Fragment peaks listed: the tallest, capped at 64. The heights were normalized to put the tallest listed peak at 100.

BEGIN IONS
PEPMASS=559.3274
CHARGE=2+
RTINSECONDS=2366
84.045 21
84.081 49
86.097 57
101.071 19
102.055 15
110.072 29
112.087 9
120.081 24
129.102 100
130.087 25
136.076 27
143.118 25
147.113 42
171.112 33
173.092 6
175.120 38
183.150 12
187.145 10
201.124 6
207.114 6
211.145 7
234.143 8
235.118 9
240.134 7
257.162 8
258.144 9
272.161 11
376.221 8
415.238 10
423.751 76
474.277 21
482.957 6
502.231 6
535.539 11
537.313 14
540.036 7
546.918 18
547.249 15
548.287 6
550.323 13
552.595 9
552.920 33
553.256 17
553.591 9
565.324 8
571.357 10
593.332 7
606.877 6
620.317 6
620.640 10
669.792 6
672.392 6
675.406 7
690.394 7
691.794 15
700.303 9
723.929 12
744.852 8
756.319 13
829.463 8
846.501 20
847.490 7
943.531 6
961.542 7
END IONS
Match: GLTPLAYARR [0.90]
Molecular formula: C50H84N16O13; Theoretical neutral mass: 1116.6404 Da; Mass error: -0.1 ppm; Share of listed intensity explained: 34%; Bonds covered: 4 of 9; Organism: Mus musculus; Precursor neutral mass: 1116.640 Da; Residues whose order the peaks leave open: G1-L2, P4-A6, Y7-R9
Assignments:
86.097: imm. L/I
112.087: imm. R-NH3
136.076: imm. Y
143.118: a2
171.112: b2
175.120: y1
272.161: b3
415.238: y7-NH3++
423.751: y7++
474.277: y8++
548.287: y4-NH3
550.323: parent-H2O++
565.324: y4
829.463: y7-NH3
846.501: y7
943.531: b9

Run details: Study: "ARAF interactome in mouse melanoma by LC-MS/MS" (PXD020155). The sample was sourced from Mus musculus. Recorded for this sample: strain: NRAS-mutated mouse melanoma cells; material: cultured melanoma cells; medium: HAM F-12 with 10% fetal bovine serum; extract: anti-ARAF immunoprecipitation, on-bead tryptic digest. The digest was prepared with trypsin. Spectra were recorded on Q Exactive HF-X using HCD fragmentation.